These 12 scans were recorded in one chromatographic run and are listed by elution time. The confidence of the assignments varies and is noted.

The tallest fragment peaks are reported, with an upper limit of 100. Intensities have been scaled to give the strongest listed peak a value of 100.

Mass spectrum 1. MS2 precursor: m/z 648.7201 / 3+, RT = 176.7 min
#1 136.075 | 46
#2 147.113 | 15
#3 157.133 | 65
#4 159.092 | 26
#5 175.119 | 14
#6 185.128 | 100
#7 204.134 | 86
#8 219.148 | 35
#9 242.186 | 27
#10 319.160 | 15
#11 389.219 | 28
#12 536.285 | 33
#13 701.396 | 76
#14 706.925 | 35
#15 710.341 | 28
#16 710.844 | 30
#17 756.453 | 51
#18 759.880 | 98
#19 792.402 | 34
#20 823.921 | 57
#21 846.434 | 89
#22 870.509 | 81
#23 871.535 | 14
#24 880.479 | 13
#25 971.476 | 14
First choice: RRVPLSGVYLASIVIDGK via the M+1 peak (fairly high, 90%)
PTMs: none
Bond coverage: 5 of 17
Observed mass: 1943.138 Da (M+1 peak)
Peak labels: Imm-Y at 136.075, y1 at 147.113, y2 at 204.134, y3 at 319.160, b13(2+) at 706.925, b14(2+) at 756.453, b16(2+) at 870.509

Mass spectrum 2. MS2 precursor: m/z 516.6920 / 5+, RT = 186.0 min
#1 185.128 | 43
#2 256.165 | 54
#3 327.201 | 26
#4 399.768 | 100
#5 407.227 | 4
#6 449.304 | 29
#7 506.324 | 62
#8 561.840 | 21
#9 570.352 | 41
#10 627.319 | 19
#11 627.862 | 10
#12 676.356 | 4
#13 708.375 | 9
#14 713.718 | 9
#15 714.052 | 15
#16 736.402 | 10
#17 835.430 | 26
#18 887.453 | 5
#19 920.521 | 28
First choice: ALAAIIDLKGDNEDQNVGIALLRR via the M+1 peak (fairly high, 90%)
PTMs: none
Bond coverage: 10 of 23
Observed mass: 2578.424 Da (M+1 peak)
Peak labels: b2 at 185.128, b3 at 256.165, b4 at 327.201, y7(2+) at 399.768, y8(2+) at 449.304, y9(2+) at 506.324, y10-NH3(2+) at 561.840, y10(2+) at 570.352, y11(2+) at 627.862, y19(3+) at 713.718, y19(3+) M+1 at 714.052, y15(2+) at 835.430

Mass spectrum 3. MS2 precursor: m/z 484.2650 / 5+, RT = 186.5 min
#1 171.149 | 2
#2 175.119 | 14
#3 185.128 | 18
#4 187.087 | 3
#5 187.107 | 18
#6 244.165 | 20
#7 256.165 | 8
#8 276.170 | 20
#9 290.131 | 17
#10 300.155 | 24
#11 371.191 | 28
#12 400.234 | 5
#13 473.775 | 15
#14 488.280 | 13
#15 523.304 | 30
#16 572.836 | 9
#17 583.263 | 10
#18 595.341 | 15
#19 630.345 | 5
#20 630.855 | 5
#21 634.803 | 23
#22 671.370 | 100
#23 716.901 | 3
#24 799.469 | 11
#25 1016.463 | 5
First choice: AALGVDKIDSWDVVFKPENIAK via the M+2 peak (fairly high, 90%)
PTMs: none
Bond coverage: 7 of 21
Observed mass: 2416.289 Da (M+2 peak)
Peak labels: internal AL at 185.128, b3 at 256.165, internal FK at 276.170, y7(2+) at 400.234, y8(2+) at 473.775, y9(2+) at 523.304, y10(2+) at 572.836, y11(2+) at 630.345, y6 at 671.370, y7 at 799.469

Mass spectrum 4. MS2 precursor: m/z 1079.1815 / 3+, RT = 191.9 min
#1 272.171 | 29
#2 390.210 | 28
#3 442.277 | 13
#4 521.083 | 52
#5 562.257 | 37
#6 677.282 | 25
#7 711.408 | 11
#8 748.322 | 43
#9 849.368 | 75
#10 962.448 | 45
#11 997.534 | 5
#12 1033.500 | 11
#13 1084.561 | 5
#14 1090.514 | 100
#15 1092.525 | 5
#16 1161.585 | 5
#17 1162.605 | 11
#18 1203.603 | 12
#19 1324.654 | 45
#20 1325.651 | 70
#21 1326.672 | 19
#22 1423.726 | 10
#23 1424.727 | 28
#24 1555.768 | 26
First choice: ELVQQLSAQSPEFDSNADALGALTADGDGASR via the M+2 peak (fairly high, 85%); else other (very low, 15%)
PTMs: none
Bond coverage: 12 of 31
Observed mass: 3234.523 Da (M+2 peak)
Peak labels: y4 at 390.210, y6 at 562.257, y7 at 677.282, b6 at 711.408, y8 at 748.322, y9 at 849.368, y10 at 962.448, b9 at 997.534, y11 at 1033.500, b10 at 1084.561, y12 at 1090.514, y13 at 1203.603

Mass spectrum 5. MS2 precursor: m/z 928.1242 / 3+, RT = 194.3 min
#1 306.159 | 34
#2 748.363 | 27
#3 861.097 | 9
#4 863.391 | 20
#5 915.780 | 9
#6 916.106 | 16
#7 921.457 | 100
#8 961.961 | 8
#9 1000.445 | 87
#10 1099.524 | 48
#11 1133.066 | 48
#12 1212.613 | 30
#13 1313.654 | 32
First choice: EASEVTNKEGTLAHTLVHDALEEMR via the M+2 peak (fairly high, 90%)
PTMs: none
Bond coverage: 8 of 24
Observed mass: 2781.351 Da (M+2 peak)
Peak labels: y2 at 306.159, y6 at 748.363, y7 at 863.391, parent-H2O(3+) at 921.457, y8 at 1000.445, y9 at 1099.524, y20(2+) at 1133.066, y10 at 1212.613, y11 at 1313.654

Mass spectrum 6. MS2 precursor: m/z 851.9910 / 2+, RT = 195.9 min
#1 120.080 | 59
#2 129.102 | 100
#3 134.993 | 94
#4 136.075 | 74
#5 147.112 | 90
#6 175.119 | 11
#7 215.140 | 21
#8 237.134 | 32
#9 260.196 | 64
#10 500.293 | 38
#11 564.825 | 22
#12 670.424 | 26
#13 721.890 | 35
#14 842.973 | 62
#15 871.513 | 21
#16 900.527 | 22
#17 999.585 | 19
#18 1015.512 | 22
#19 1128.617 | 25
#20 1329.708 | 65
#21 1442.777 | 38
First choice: RVTTLVTEVESNLLK via the M+1 peak (high, 99%)
PTMs: none
Bond coverage: 7 of 14
Observed mass: 1701.967 Da (M+1 peak)
Peak labels: y1-H2O at 129.102, y1 at 147.112, internal TL at 215.140, y2 at 260.196, b9(2+) at 500.293, b10(2+) at 564.825, b6 at 670.424, b13(2+) at 721.890, parent-NH3(2+) at 842.973, b8 at 900.527, b9 at 999.585, y9-NH3 at 1015.512, b10 at 1128.617, b12 at 1329.708, b13 at 1442.777

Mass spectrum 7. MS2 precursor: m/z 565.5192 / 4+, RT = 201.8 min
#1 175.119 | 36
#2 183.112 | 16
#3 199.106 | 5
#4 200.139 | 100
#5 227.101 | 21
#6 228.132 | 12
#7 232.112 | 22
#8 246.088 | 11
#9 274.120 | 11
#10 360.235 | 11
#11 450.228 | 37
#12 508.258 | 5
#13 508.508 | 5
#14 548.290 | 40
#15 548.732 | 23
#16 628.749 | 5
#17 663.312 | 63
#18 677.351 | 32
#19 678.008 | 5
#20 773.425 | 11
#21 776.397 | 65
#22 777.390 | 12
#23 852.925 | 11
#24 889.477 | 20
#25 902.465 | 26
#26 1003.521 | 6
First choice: LC(cam)VFDHMSQHNILDMLER via the M+1 peak (fairly high, 85%); else other (very low, 15%)
PTMs: carbamidomethylation on C2
Bond coverage: 7 of 17
Observed mass: 2258.048 Da (M+1 peak)
Peak labels: y1 at 175.119, b2 at 274.120, y4 at 548.290, y5 at 663.312, y6 at 776.397, y7 at 889.477, y8 at 1003.521

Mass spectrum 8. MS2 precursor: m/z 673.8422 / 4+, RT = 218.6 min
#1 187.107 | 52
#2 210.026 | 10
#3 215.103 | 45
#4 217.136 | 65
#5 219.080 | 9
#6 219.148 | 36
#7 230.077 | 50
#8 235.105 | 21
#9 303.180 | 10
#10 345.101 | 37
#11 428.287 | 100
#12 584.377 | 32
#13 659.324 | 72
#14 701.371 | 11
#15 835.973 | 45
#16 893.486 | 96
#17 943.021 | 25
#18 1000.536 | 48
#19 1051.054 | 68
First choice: VDNDFTDVDGAYFREILHGVPAIK via the M+1 peak (fairly high, 90%)
PTMs: none
Bond coverage: 8 of 23
Observed mass: 2691.340 Da (M+1 peak)
Peak labels: a2 at 187.107, b2 at 215.103, internal DN at 230.077, y4 at 428.287, y6 at 584.377, y15(2+) at 835.973, y16(2+) at 893.486, y17(2+) at 943.021, y18(2+) at 1000.536, y19(2+) at 1051.054

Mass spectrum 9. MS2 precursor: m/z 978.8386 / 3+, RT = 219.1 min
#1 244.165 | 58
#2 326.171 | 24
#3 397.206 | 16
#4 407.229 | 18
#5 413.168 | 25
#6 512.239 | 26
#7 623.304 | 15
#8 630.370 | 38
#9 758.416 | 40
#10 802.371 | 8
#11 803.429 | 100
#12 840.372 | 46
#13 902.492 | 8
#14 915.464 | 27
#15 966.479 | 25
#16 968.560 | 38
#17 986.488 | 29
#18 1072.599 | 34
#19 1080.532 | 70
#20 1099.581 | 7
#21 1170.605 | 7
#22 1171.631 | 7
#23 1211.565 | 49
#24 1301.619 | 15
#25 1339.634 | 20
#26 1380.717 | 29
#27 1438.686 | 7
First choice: FGLQAIQPLPDAEVVQM(ox)NYPVEAYPK via the M+1 peak (medium, 80%); else FGLQAIQPLP(ox)DAEVVQMNYPVEAYPK via the M+1 peak (very low, 10%); else other (very low, 10%)
These differ only in where the modification sits.
Observed mass: 2933.494 Da (M+1 peak)
Peak labels (best match): y2 at 244.165, internal LPD at 326.171, internal LPDA at 397.206, y3 at 407.229, internal PDAE at 413.168, internal PDAEV at 512.239, internal PLPDAE at 623.304, b6 at 630.370, b7 at 758.416, y7 at 803.429, y8 at 966.479, b9 at 968.560, y9 at 1080.532, b13 at 1380.717

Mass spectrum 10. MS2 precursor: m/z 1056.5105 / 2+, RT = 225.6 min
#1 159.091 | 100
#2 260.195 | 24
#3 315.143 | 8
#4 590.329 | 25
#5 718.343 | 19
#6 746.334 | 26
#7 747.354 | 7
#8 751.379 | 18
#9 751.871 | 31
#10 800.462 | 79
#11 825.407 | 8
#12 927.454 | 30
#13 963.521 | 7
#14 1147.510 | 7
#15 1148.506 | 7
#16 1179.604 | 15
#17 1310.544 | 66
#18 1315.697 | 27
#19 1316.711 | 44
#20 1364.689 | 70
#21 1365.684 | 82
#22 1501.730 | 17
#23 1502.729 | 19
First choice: AWGFFHGESGAYPLSGWLK via the M+2 peak (fairly high, 90%)
PTMs: none
Bond coverage: 7 of 18
Observed mass: 2111.006 Da (M+2 peak)
Peak labels: Imm-W at 159.091, y2 at 260.195, b3 at 315.143, y5 at 590.329, a6 at 718.343, b6 at 746.334, y14(2+) at 751.379, y7 at 800.462, y8 at 963.521, b11 at 1147.510, b11 M+1 at 1148.506, b12 at 1310.544, y13 at 1364.689, y13 M+1 at 1365.684, y14 at 1501.730, y14 M+1 at 1502.729

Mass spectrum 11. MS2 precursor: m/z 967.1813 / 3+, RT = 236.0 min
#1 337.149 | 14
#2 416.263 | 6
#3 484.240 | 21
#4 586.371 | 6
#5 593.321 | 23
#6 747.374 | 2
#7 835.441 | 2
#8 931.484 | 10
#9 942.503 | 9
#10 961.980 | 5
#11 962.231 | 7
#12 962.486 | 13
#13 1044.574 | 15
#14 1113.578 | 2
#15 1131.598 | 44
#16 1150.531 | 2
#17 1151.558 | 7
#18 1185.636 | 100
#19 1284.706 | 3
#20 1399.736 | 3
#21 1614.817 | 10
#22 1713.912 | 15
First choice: RVVVTGMGMLSPLGTDVPSTWQGILAGR via the M+1 peak (fairly high, 90%)
PTMs: none
Bond coverage: 8 of 27
Observed mass: 2898.522 Da (M+1 peak)
Peak labels: y4 at 416.263, internal PLGTD at 484.240, y6 at 586.371, y11(2+) at 593.321, b9 at 931.484, b10 at 1044.574, b11-H2O at 1113.578, b11 at 1131.598, y11 at 1185.636, y12 at 1284.706, y13 at 1399.736, b16 at 1614.817, b17 at 1713.912

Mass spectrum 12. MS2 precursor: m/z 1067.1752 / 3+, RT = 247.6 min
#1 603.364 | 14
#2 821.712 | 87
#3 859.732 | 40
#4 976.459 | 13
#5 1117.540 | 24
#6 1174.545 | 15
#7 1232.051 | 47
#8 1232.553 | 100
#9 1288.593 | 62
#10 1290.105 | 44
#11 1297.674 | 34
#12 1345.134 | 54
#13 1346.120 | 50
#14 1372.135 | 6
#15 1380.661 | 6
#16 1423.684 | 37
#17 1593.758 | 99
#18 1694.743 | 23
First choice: GEGPQIHADKREDVVSGQDDVDDLLSSLGF via the M+1 peak (low, 60%); else other (low, 40%)
Observed mass: 3198.504 Da (M+1 peak)
Peak labels: b22(2+) at 1174.545, b23(2+) at 1232.051, b23(2+) M+1 at 1232.553, b24(2+) at 1288.593, b25(2+) at 1345.134

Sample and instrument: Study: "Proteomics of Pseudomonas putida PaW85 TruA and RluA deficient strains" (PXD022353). The sample originates from Pseudomonas putida KT2440. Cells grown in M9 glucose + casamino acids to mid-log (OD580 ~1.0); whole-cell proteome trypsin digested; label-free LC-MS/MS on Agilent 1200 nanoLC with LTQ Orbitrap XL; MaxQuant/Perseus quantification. The protease here was trypsin. Mass spectrometer used: LTQ Orbitrap XL.